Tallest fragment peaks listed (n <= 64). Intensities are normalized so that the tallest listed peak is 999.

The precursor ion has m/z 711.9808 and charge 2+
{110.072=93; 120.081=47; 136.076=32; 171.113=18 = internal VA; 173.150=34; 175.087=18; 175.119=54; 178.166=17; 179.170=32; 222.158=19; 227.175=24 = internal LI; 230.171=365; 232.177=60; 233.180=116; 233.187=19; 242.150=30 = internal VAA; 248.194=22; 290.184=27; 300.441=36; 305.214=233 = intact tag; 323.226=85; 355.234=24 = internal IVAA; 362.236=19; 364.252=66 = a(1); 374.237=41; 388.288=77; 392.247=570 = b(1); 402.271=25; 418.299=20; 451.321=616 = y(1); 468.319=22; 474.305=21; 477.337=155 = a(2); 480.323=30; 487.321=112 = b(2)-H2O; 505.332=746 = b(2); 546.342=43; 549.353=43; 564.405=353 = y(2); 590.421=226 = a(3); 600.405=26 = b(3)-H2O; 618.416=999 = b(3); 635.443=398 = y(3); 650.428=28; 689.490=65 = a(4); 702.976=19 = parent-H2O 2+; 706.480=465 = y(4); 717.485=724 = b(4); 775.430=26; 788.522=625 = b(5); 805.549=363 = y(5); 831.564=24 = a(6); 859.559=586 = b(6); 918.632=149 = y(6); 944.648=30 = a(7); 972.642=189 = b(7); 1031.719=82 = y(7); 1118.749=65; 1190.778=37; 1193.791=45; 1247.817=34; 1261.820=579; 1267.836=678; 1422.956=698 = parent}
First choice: [+304.2071]-SLIVAALK[+304.2071]
Est. probability: 0.99
Formula: C54[13C]14H121N11[15N]4O16
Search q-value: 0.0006

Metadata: The sample was taken from Homo sapiens. Proteins were cut into peptides with trypsin. The instrument used was Q Exactive HF-X. These are deconvoluted peaks, so an ion of higher charge, the precursor included, can appear at its 1+ m/z.